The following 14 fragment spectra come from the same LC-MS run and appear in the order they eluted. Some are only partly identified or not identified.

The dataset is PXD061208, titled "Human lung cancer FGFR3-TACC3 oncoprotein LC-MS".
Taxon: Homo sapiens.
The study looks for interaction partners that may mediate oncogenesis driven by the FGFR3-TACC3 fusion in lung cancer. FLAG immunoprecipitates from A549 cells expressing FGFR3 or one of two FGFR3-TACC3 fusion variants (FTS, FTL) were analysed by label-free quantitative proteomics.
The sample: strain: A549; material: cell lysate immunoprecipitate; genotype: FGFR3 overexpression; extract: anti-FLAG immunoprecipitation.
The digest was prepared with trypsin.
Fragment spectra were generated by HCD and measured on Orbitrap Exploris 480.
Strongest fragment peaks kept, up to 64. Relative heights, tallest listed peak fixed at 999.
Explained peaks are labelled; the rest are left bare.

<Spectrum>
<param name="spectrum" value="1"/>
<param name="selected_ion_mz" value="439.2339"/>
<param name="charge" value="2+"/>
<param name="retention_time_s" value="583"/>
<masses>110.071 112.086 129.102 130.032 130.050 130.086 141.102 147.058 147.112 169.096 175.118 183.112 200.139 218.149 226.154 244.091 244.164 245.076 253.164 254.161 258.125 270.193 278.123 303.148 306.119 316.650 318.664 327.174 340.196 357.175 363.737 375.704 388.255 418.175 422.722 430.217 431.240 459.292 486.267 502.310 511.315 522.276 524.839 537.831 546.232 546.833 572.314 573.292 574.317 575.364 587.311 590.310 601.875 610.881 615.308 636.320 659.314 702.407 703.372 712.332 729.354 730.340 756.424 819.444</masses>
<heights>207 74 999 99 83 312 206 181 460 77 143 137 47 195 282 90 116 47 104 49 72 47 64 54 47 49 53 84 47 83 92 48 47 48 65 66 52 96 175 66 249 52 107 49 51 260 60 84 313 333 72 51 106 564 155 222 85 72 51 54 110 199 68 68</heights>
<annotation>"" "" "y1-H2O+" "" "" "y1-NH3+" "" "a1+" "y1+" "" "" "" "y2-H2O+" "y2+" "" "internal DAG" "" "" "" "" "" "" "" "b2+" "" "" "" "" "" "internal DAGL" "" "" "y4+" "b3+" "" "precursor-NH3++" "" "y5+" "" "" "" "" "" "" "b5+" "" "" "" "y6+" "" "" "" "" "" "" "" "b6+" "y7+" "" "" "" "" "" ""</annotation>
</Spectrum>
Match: C[+71.0371]KDAGLAK as its M+1 isotope (0.90)
Precursor neutral mass: 876.453 Da (M+1 peak)

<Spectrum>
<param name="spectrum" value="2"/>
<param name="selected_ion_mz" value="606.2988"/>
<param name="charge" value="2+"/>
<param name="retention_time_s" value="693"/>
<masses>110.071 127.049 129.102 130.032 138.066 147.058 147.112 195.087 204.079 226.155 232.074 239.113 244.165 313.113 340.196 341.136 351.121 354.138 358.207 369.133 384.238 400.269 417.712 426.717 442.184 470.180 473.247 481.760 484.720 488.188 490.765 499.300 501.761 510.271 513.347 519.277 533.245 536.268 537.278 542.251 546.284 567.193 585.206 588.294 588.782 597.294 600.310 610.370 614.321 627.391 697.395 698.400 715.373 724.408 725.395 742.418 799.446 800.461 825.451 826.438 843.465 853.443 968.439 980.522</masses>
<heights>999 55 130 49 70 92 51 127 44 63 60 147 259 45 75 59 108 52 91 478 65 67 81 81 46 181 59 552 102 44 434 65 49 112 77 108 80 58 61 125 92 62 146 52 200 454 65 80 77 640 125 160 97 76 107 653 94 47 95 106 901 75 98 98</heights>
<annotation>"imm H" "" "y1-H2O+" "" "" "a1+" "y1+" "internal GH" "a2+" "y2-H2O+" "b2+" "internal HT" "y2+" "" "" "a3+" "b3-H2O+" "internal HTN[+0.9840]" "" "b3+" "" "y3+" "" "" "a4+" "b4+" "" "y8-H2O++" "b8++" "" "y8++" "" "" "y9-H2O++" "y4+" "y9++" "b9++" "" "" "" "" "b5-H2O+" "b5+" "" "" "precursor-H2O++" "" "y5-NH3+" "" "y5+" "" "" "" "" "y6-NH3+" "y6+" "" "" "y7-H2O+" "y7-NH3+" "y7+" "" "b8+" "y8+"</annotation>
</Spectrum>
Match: C[+71.0371]GHTN[+0.9840]NLRPK (0.90)
Protein match: Ubiquitin-ribosomal protein eL40 fusion protein (UBA52, P62987)
Precursor neutral mass: 1210.583 Da

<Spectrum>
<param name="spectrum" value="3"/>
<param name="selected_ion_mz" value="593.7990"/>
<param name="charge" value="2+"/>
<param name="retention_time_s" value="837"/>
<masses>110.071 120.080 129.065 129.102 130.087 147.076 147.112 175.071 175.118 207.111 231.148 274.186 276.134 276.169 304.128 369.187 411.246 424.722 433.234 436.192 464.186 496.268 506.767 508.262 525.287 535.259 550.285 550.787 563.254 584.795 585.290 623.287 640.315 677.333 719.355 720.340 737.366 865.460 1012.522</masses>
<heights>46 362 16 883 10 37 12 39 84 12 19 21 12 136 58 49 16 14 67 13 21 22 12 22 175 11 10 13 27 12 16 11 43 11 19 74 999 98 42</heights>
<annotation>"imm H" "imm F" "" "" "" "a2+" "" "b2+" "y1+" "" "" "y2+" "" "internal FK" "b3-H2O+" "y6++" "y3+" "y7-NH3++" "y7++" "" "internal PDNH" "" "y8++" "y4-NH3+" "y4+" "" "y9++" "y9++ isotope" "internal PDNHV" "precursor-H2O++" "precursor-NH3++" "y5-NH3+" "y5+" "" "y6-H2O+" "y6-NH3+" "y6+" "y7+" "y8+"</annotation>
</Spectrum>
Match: SSFKPDNHVR (0.99)
Protein match: Protein PRRC2C (PRRC2C, Q9Y520)
Precursor neutral mass: 1185.583 Da

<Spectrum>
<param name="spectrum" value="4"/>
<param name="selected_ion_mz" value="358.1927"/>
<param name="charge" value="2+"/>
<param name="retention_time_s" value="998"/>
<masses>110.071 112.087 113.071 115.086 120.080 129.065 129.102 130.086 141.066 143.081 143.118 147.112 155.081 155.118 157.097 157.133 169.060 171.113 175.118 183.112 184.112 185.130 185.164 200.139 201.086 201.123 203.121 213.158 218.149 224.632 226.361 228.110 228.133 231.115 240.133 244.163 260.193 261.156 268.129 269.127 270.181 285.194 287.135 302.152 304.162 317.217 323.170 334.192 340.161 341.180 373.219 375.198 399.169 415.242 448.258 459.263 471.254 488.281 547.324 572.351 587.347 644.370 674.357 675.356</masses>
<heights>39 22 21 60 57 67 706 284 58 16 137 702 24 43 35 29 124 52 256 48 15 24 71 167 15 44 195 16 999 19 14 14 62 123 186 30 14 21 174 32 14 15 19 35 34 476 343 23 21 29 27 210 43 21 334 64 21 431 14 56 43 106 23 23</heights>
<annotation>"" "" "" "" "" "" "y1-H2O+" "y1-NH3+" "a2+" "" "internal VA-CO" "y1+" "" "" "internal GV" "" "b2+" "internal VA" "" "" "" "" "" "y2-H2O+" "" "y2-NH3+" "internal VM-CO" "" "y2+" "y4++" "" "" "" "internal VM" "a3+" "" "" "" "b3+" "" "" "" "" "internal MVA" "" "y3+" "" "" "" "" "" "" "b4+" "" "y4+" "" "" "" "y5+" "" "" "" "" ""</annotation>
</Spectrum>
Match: [-18.0106]-EGVMVAK (0.75); something unlisted (0.25)
Precursor neutral mass: 714.371 Da

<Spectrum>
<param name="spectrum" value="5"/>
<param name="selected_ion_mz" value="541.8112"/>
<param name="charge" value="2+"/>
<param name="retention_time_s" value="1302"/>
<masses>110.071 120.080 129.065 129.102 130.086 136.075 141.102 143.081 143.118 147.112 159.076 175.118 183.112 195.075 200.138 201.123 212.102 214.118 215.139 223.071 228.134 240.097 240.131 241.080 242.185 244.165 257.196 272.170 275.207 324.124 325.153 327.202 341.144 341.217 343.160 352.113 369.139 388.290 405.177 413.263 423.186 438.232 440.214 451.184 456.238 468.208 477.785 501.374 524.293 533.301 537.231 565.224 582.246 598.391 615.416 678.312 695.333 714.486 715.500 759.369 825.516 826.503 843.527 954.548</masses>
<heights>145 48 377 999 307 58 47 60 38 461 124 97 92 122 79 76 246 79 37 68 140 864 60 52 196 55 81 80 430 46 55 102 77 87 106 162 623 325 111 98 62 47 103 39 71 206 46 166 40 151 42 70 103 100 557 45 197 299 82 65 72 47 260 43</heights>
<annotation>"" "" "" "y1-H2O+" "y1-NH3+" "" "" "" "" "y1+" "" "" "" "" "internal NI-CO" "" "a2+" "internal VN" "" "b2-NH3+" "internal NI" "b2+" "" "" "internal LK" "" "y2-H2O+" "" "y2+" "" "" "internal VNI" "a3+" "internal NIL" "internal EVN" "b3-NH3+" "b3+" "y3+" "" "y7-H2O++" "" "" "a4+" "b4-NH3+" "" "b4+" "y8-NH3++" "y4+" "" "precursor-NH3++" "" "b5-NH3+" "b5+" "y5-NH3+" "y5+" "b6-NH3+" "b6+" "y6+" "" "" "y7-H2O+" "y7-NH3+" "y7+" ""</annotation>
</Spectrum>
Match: [-18.0106]-EQEVNILKK (0.75); something unlisted (0.25)
Precursor neutral mass: 1081.608 Da

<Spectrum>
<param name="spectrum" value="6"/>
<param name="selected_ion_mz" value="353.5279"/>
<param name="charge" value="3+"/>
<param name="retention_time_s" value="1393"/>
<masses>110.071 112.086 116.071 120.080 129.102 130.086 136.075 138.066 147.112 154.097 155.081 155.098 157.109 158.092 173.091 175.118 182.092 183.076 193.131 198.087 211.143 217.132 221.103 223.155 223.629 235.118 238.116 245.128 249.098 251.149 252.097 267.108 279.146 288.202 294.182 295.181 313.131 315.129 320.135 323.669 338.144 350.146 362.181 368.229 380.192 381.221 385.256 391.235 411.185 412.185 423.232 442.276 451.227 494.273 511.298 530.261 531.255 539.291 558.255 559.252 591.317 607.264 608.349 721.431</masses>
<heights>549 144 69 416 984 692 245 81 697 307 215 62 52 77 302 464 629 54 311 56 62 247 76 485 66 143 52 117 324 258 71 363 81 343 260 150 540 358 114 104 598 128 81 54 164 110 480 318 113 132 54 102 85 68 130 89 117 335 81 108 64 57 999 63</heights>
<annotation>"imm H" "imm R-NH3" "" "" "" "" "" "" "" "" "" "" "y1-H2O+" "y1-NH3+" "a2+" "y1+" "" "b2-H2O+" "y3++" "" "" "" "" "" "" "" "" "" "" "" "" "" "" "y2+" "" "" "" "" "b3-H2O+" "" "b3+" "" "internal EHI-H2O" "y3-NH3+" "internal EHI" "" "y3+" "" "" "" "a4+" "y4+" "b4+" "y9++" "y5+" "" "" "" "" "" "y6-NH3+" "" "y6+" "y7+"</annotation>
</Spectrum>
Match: AEHIPS[-18.0106]GPLR (0.90)
Protein match: Protein PRRC2C (PRRC2C, Q9Y520)
Precursor neutral mass: 1057.562 Da

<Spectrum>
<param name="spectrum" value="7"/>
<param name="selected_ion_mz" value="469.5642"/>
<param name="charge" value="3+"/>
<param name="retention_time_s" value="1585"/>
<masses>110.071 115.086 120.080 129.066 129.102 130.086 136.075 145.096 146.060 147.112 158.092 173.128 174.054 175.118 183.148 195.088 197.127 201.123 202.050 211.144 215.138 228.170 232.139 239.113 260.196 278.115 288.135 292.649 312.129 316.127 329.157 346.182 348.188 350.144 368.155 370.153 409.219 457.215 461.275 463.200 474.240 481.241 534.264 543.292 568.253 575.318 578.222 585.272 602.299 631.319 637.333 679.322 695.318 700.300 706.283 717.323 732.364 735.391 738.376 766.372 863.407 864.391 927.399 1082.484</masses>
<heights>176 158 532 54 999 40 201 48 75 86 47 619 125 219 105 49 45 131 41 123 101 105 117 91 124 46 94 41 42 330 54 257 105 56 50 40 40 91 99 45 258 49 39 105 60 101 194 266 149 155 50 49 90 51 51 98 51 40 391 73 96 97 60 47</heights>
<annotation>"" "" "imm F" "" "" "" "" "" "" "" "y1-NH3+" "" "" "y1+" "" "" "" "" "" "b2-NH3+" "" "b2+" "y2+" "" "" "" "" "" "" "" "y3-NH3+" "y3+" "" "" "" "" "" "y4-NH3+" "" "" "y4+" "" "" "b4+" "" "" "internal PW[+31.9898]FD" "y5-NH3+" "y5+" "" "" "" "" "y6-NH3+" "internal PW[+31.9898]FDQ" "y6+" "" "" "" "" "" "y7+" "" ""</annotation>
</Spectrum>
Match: KVPW[+31.9898]FDQQNGR (0.90)
Protein match: Histone H1.10 (H1-10, Q92522)
Precursor neutral mass: 1405.671 Da

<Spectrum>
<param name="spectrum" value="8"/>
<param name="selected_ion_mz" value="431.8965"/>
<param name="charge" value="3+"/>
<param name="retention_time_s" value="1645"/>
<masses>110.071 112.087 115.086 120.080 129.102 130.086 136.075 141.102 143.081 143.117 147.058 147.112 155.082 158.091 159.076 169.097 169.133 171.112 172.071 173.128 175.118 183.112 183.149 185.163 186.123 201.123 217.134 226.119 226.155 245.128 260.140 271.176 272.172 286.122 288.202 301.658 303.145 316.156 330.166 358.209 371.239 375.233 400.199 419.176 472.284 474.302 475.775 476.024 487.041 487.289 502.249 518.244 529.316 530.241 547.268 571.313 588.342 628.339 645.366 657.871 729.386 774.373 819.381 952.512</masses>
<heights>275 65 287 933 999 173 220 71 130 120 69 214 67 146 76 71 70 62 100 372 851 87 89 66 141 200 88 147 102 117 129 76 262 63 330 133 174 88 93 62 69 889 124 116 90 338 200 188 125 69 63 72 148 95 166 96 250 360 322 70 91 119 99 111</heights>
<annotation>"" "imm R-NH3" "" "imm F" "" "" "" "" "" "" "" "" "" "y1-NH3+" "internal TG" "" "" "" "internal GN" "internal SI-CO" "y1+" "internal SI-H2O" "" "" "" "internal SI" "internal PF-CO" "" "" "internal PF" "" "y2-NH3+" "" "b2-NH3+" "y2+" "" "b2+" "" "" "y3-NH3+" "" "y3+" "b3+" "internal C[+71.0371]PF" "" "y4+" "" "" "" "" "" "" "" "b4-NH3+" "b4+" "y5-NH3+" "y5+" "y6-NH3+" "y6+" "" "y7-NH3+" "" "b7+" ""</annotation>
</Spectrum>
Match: KC[+71.0371]PFTGNVSIR as its M+1 isotope (0.90)
Protein match: Small ribosomal subunit protein uS17 (RPS11, P62280)
Precursor neutral mass: 1292.668 Da (M+1 peak)

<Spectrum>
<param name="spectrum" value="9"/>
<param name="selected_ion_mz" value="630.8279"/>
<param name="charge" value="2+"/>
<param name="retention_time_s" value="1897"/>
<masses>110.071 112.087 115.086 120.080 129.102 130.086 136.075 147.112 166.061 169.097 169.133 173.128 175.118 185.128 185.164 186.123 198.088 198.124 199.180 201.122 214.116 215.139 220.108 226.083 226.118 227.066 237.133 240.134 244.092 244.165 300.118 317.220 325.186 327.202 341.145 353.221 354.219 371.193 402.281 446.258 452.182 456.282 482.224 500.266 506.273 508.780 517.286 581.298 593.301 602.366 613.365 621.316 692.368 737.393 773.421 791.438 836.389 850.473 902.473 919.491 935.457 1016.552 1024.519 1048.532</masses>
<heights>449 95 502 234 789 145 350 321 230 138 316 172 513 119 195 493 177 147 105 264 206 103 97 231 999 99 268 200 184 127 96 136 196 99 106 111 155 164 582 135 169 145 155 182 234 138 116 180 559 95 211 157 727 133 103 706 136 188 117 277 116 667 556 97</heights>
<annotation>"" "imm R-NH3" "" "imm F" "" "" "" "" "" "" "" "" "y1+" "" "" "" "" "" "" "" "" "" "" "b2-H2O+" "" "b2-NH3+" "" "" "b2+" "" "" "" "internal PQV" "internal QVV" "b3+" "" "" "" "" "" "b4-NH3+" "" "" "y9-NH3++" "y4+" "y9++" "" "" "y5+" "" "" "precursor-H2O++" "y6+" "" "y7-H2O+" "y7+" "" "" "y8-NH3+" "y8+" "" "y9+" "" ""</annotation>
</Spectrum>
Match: QDPQVVSPFSR as its M+1 isotope (0.90)
Protein match: Transcriptional repressor NF-X1 (NFX1, Q12986)
Precursor neutral mass: 1259.641 Da (M+1 peak)

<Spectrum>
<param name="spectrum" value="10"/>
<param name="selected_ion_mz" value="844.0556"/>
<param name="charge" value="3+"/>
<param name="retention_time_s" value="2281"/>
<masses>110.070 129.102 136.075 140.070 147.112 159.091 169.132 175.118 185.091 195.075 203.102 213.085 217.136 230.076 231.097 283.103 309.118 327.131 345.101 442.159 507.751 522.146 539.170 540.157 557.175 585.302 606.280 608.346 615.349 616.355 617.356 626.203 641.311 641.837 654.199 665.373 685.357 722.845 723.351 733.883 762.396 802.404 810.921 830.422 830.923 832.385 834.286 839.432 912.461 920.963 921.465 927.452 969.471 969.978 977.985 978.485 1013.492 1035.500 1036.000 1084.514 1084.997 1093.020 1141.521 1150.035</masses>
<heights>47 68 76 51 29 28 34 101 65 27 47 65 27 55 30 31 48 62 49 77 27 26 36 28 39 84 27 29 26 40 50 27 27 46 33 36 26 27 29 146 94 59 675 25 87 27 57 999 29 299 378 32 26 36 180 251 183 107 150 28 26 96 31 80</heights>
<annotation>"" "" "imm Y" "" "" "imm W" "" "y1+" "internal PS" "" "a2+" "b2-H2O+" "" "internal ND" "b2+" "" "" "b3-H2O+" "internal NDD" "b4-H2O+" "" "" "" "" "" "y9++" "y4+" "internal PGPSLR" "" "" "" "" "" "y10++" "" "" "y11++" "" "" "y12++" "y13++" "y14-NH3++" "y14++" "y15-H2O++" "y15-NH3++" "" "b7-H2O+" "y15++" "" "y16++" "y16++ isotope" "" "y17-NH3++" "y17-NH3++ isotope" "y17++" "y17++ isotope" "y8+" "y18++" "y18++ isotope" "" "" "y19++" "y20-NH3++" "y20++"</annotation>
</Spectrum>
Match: ETNDDNYGPGPSLRPPNVAC[+71.0371]WR as its M+1 isotope (0.90)
Protein match: Protein PRRC2C (PRRC2C, Q9Y520)
Precursor neutral mass: 2529.145 Da (M+1 peak)

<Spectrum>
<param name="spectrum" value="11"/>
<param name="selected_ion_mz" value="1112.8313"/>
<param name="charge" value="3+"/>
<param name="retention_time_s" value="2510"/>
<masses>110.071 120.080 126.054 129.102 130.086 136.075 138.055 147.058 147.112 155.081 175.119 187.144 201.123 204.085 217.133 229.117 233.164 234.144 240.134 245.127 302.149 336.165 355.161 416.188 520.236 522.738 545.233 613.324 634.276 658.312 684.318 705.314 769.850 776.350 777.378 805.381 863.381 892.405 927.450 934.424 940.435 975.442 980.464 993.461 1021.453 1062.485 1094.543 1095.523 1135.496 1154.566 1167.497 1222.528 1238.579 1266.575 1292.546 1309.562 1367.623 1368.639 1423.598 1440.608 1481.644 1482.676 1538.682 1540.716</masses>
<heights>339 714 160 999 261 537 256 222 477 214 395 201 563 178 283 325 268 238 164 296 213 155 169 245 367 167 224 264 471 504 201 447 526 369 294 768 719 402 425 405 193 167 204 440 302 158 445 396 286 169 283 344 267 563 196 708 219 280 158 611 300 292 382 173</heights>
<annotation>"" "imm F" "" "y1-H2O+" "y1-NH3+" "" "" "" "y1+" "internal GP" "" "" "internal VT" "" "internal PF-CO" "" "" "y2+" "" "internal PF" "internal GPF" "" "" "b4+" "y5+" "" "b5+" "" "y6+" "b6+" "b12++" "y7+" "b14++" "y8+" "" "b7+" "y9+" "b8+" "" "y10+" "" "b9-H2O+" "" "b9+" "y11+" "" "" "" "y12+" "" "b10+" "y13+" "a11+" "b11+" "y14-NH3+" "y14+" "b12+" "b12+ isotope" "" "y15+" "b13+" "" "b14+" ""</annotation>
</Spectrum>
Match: RGSDELFSTC[+71.0371]VTNGPFIMSSNSASAANGNDSK as its M+1 isotope (0.90)
Protein match: Polypyrimidine tract-binding protein 1 (PTBP1, P26599)
Precursor neutral mass: 3335.472 Da (M+1 peak)

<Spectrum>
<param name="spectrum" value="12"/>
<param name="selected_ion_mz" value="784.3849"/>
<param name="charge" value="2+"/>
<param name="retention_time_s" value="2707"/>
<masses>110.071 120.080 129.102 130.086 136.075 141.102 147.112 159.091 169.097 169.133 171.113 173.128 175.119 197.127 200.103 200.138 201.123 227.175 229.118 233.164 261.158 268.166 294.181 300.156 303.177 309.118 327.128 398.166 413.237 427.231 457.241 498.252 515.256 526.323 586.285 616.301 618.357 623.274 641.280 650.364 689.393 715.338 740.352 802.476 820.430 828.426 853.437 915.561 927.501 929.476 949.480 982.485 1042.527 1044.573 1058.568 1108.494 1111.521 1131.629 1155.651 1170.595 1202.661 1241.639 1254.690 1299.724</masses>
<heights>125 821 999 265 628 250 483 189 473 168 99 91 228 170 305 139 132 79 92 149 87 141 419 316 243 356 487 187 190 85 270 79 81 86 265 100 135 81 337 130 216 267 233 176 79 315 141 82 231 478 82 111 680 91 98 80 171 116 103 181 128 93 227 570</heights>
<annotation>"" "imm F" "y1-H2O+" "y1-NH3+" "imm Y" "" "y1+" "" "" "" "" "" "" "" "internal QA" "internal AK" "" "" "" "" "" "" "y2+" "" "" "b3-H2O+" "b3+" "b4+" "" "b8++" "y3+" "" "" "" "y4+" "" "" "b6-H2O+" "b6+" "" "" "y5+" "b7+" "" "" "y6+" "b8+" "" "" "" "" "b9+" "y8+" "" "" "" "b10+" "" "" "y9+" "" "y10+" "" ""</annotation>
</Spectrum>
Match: [-18.0106]-ESQAKDVIEEYFK (0.70); something unlisted (0.30)
Precursor neutral mass: 1566.755 Da

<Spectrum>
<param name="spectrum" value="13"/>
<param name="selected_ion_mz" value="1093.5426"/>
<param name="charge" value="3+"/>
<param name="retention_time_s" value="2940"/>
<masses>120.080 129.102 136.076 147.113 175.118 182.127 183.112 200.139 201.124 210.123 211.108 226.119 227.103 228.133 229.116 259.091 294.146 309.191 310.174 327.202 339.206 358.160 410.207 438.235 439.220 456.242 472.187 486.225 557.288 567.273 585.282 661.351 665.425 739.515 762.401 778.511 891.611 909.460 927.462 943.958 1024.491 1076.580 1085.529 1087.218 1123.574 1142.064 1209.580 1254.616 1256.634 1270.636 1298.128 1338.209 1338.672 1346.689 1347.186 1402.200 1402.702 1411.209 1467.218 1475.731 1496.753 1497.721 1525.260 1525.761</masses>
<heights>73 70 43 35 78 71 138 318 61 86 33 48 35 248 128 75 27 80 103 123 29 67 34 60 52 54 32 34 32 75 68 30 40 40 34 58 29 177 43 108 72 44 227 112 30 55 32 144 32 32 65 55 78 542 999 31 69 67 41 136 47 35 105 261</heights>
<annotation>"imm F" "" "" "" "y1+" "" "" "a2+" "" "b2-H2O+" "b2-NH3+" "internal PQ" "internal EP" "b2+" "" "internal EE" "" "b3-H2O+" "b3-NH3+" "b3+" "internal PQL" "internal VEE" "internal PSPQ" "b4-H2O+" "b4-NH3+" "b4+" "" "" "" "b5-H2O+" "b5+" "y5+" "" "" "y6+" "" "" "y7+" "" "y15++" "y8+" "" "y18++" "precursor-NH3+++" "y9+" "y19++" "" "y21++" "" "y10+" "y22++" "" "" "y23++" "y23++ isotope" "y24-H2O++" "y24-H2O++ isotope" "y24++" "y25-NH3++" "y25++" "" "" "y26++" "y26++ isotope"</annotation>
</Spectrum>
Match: QVVEEPSPQLPADRFSPEFVDFTAQC[+71.0371]LR as its M+2 isotope (0.90)
Protein match: Dual specificity mitogen-activated protein kinase kinase 3 (MAP2K3, P46734)
Precursor neutral mass: 3277.606 Da (M+2 peak)

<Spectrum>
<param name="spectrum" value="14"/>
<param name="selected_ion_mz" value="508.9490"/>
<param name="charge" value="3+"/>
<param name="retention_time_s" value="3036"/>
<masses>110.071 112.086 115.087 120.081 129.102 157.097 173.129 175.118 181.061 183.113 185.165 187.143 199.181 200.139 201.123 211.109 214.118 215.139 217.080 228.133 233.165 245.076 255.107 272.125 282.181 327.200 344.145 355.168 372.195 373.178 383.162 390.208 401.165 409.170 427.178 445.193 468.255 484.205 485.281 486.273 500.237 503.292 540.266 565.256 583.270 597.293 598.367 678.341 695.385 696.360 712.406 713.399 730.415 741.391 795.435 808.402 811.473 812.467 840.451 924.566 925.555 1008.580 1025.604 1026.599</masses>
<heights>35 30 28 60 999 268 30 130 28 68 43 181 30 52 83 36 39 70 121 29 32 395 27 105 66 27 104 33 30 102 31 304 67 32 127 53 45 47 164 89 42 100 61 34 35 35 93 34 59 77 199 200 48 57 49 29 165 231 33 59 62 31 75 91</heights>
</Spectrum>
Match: no reliable match
Precursor neutral mass: 1523.825 Da